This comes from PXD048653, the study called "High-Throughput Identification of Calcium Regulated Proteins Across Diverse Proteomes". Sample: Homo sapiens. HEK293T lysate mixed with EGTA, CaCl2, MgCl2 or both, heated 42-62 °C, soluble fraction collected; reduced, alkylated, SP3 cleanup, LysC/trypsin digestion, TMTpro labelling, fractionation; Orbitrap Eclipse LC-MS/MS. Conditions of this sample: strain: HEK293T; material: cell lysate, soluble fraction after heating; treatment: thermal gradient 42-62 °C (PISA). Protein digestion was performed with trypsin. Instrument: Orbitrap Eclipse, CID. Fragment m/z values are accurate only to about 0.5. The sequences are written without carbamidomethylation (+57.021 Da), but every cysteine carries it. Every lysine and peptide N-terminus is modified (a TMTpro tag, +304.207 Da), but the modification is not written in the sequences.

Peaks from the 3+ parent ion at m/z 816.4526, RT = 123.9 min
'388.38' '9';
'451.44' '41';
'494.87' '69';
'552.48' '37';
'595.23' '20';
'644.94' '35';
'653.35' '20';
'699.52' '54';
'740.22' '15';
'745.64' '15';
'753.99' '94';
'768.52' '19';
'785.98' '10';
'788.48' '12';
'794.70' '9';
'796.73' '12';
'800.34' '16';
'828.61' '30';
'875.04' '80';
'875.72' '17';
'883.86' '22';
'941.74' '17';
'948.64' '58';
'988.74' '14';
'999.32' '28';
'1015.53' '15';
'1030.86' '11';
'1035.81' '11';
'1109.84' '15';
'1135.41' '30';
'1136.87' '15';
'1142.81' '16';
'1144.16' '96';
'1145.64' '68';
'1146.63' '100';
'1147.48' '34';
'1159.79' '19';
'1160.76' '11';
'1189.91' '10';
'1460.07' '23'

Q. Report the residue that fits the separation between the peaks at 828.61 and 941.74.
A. A residue mass of 113.08, that of leucine or isoleucine (L/I), matches the observed gap of 113.13.

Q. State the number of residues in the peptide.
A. Peptide length = 15 residues.

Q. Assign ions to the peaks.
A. 451.44 -> y1; 552.48 -> y2; 699.52 -> y3; 828.61 -> y4; 941.74 -> y5; 1159.79 -> y6; 988.74 -> b6; 494.87 -> b6(2+); 1189.91 -> b8; 644.94 -> b9(2+); 753.99 -> b10(2+); 875.04 -> b12(2+); 948.64 -> b13(2+); 999.32 -> b14(2+); 1142.81 -> y6-NH3; 1160.76 -> y6 iso1

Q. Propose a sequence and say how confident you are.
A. RIEGLDSNVW[+31.9898]IEFTK
Estimated confidence: probable, 90%
Next best: none close

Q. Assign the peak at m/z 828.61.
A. Assignment for m/z 828.61: y4, i.e. the last 4 residues (EFTK), charge 1+.

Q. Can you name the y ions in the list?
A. y1, y2, y3, y4, y5 and y6.

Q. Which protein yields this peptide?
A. Kynurenine--oxoglutarate transaminase 3 (KYAT3, Q6YP21), residues 44 to 58.